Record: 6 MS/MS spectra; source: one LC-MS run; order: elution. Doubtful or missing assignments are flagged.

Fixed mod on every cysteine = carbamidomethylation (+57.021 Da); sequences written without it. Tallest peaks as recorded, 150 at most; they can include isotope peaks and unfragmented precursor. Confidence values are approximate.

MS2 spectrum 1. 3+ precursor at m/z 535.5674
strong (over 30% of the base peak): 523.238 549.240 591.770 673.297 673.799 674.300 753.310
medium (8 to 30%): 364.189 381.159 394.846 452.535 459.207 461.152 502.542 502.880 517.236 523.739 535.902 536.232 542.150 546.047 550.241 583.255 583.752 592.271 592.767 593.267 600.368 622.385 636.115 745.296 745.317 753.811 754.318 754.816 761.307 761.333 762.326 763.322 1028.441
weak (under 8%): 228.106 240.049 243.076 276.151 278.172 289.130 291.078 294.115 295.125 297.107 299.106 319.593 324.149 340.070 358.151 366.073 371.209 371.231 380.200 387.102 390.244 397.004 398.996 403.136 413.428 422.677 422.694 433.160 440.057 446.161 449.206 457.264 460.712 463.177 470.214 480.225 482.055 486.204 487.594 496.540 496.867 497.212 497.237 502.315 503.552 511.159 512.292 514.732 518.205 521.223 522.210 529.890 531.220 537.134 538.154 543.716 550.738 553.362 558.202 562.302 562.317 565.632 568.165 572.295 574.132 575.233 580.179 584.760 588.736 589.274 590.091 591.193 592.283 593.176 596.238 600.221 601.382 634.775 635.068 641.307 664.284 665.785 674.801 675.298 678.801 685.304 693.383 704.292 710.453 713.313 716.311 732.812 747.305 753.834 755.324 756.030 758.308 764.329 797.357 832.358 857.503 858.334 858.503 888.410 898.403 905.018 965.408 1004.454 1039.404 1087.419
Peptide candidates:
1) VCYHQRPDENMR, secure, 99%
Formula: C65H101N23O21S2
Mass error: -11.2 ppm
Share of listed intensity explained: 45%
Observed mass: 1603.680 Da
Fragment assignments:
549.240 y4
664.284 y5 +D
761.333 y6 +P
381.159 y6++
459.207 y7++ +R
523.238 y8++ +Q
591.770 y9++ +H
394.846 y9+++
673.297 y10++ +Y
449.206 y10+++
753.310 y11++ +C
502.542 y11+++
422.694 b6++
289.130 y2-NH3
531.220 y4-H2O
1028.441 y8-NH3
514.732 y8-NH3++
583.255 y9-NH3++
529.890 precursor-NH3+++
461.152 internal CYH
502.880 y11+++ M+1
523.739 y8++ M+1
550.241 y4 M+1
592.271 y9++ M+1
673.799 y10++ M+1
674.300 y10++ M+2
674.801 y10++ M+3
753.811 y11++ M+1
754.318 y11++ M+2
754.816 y11++ M+3

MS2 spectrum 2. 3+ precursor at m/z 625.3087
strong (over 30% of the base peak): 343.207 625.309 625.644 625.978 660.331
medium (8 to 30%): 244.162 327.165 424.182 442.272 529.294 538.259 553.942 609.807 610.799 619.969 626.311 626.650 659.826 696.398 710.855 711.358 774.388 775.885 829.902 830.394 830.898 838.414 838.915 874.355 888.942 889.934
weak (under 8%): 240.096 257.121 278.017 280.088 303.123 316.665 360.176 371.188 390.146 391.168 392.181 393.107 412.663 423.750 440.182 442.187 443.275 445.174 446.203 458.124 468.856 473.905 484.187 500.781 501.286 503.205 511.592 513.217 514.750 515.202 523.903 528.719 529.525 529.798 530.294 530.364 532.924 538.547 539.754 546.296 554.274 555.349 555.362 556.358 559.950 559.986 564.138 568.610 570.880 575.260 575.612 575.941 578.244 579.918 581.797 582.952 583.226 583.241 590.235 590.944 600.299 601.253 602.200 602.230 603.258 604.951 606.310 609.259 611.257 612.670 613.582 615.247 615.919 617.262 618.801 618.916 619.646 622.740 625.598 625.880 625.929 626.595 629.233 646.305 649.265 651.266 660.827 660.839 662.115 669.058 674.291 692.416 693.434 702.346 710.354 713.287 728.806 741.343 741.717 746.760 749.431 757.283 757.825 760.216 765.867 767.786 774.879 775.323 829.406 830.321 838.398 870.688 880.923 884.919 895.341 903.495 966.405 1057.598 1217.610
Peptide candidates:
1) PTQQTTCGPGPGHLVPAR, secure, 99%
Formula: C79H128N26O25S
Mass error: -11.8 ppm
Share of listed intensity explained: 38%
Observed mass: 1872.904 Da
Fragment assignments:
343.207 y3 +PAR
442.272 y4 +V
555.362 y5 +L
692.416 y6 +H
749.431 y7 +G
423.750 y8++ +P
903.495 y9 +G
500.781 y10++ +P
1057.598 y11 +G
529.294 y11++
1217.610 y12 +C
659.826 y13++ +T
710.354 y14++ +T
774.388 y15++ +Q
838.414 y16++ +Q
888.942 y17++ +T
327.165 b3 +PTQ
874.355 b8
765.867 y15-NH3++
829.406 y16-H2O++
829.902 y16-NH3++
538.259 b5-H2O
619.646 precursor-NH3+++
625.309 precursor+++
443.275 y4 M+1
501.286 y10++ M+1
529.798 y11++ M+1
625.644 precursor+++ M+1
625.978 precursor+++ M+2
626.311 precursor+++ M+3
838.915 y16++ M+1

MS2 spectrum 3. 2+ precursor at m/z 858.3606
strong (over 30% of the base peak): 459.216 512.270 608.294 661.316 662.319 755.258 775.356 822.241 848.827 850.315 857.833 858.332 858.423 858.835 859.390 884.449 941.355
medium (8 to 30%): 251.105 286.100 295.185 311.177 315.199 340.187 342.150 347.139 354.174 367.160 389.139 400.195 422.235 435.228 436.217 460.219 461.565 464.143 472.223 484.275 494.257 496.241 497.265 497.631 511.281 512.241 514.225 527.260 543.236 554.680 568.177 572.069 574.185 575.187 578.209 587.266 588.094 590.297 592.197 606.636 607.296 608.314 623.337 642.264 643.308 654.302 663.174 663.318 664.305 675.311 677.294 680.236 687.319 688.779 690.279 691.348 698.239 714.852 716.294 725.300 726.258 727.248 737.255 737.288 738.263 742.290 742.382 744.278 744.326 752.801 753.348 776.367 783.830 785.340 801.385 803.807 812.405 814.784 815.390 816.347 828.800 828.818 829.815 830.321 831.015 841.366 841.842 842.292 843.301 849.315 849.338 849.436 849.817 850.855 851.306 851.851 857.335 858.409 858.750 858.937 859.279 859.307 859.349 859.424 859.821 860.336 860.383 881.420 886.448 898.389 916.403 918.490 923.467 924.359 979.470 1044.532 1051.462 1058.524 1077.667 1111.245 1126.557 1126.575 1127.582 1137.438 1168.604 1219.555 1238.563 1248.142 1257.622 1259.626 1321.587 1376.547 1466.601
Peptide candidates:
1) SCESQYSVNPELATM, favoured, 80%
Observed mass: 1714.707 Da
Fragment assignments:
251.105 y2 +TM
435.228 y4 +LA
661.316 y6 +PE
775.356 y7 +N
464.143 b4
592.197 b5 +Q
755.258 b6 +Y
842.292 b7 +S
941.355 b8 +V
643.308 y6-H2O
1321.587 y12-H2O
574.185 b5-H2O
737.255 b6-H2O
1376.547 b12-H2O
662.319 y6 M+1
663.318 y6 M+2
738.263 b6-H2O M+1

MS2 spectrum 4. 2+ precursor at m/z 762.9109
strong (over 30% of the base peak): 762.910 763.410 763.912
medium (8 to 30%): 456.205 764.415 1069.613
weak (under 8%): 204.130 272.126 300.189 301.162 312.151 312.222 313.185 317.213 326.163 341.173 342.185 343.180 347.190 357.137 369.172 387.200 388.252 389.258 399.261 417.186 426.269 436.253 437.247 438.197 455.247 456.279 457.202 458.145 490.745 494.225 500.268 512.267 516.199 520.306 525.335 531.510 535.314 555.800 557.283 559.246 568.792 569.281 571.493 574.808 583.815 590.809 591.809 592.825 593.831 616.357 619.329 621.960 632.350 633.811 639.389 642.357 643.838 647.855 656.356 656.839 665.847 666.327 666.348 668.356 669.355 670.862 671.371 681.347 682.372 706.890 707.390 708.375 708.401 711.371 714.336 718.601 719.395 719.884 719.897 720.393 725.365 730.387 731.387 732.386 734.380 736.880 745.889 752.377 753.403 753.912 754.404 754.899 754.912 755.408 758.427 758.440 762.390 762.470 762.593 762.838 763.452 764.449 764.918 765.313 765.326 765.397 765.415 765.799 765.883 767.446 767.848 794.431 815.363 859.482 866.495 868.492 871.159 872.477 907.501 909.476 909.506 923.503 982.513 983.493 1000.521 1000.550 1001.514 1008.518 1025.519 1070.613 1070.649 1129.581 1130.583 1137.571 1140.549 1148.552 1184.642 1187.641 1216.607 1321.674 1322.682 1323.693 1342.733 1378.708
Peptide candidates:
1) SPGVDPLKDVEALGK, secure, 99%
Formula: C67H113N17O23
Mass error: -8.0 ppm
Share of listed intensity explained: 77%
Observed mass: 1523.807 Da
Fragment assignments:
204.130 y2 +GK
317.213 y3 +L
388.252 y4 +A
616.357 y6 +VE
731.387 y7 +D
859.482 y8 +K
1069.613 y10 +PL
535.314 y10++
1184.642 y11 +D
592.825 y11++
642.357 y12++ +V
670.862 y13++ +G
719.395 y14++ +P
341.173 b4
456.205 b5 +D
666.348 b7 +PL
794.431 b8 +K
909.476 b9 +D
1008.518 b10 +V
1137.571 b11 +E
569.281 b11++
1321.674 b13 +AL
1378.708 b14 +G
300.189 y3-NH3
500.268 y5-NH3
583.815 y11-H2O++
1323.693 y13-NH3
438.197 b5-H2O
681.347 b14-NH3++
313.185 a4
753.912 precursor-H2O++
754.404 precursor-NH3++
762.910 precursor++
312.151 internal VDP
369.172 internal PGVD
456.279 internal LKDV
682.372 internal PLKDVE
719.897 y14++ M+1
720.393 y14++ M+2
732.386 y7 M+1
754.899 precursor-NH3++ M+1
754.912 precursor-NH3++ M+1
755.408 precursor-NH3++ M+2
763.410 precursor++ M+1
763.912 precursor++ M+2
764.415 precursor++ M+3
1070.613 y10 M+1
1322.682 b13 M+1

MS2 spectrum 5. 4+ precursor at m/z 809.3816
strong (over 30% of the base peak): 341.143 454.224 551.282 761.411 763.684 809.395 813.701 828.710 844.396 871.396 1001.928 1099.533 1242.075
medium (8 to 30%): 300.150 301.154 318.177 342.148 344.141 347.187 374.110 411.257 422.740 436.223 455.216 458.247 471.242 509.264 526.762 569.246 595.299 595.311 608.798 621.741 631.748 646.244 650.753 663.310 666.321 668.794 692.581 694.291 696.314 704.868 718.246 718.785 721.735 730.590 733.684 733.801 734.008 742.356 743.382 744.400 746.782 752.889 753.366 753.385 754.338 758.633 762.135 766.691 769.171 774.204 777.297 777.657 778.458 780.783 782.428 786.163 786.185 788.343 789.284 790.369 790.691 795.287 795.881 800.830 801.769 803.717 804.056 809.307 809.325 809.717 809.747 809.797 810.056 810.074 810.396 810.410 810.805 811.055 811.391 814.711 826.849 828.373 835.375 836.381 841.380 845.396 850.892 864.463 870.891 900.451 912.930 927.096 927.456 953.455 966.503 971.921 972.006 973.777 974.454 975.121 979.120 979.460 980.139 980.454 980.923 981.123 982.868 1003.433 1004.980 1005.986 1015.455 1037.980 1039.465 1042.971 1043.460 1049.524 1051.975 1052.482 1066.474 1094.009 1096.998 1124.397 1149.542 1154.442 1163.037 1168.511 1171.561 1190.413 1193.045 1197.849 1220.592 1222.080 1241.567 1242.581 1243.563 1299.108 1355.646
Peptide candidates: unknown
Observed mass: 3233.497 Da

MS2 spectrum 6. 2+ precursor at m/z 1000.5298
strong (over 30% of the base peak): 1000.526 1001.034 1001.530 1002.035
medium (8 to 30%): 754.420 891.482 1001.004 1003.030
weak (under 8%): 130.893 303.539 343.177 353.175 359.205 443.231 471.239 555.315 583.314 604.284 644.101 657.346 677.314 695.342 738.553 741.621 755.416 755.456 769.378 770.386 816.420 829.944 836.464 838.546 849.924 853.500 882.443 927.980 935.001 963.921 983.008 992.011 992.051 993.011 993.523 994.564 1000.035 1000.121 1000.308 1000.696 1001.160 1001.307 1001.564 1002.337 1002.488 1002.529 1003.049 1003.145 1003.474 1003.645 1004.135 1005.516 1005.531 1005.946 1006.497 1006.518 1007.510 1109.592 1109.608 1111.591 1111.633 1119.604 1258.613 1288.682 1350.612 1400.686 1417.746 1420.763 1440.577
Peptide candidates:
1) NQVQIEGLINHPPWNLK, uncertain, 50%
Observed mass: 1999.045 Da
Fragment assignments:
754.420 y6
891.482 y7 +H
1005.531 y8 +N
1417.746 y12
829.944 y14++ +QI
583.314 b5
769.378 b7 +EG
1109.592 b10 +LIN
935.001 y16-NH3++
695.342 b6-NH3
992.011 precursor-NH3++
1000.526 precursor++
1001.034 precursor++ M+1
1001.530 precursor++ M+2
1002.035 precursor++ M+3

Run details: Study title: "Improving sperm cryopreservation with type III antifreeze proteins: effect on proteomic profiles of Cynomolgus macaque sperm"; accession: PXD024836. Digestion protease: trypsin. The peptides were measured on timsTOF Pro.